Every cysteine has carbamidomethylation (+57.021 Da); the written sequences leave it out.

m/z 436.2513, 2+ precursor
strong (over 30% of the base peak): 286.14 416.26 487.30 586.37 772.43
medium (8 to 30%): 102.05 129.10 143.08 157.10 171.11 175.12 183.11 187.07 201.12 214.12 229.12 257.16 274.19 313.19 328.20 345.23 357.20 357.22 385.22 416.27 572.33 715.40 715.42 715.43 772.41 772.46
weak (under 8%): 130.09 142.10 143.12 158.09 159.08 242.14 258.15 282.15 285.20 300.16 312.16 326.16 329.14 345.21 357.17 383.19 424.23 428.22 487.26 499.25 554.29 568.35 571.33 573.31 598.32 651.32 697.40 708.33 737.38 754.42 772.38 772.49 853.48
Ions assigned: y1 at 175.12 | y2 at 274.19 | y3 at 345.23 | y4 at 416.26 | y5 at 487.30 | y6 at 586.37 | y7 at 715.42 | y8 at 772.43 | b2 at 157.10 | b3 at 286.14 | b4 at 385.22 | b7 at 598.32 | b8 at 697.40 | y1-NH3 at 158.09 | y2-NH3 at 257.16 | y3-NH3 at 328.20 | y8-H2O at 754.42 | a2 at 129.10 | internal-AA at 143.08 | internal-VA-CO at 143.12 | internal-GE-CO at 159.08 | internal-VA at 171.11 | internal-GE at 187.07 | internal-EV-CO at 201.12 | internal-EV at 229.12 | internal-EVA at 300.16 | internal-VAAA at 313.19 | internal-GEVA at 357.17 | imm E at 102.05
Candidate: VGEVAAAVR, near certain
Error: -4.9 ppm | Neutral mass: 870.488 Da | Residues whose order the peaks leave open: none

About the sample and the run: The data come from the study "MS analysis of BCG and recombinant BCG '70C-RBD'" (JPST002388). Conditions of this sample: organism: Mycobacterium bovis BCG; medium: Sauton medium; extract: SDS-PAGE gel band, in-gel trypsin digest. Proteolytic enzyme: trypsin. Instrument | TripleTOF 5600.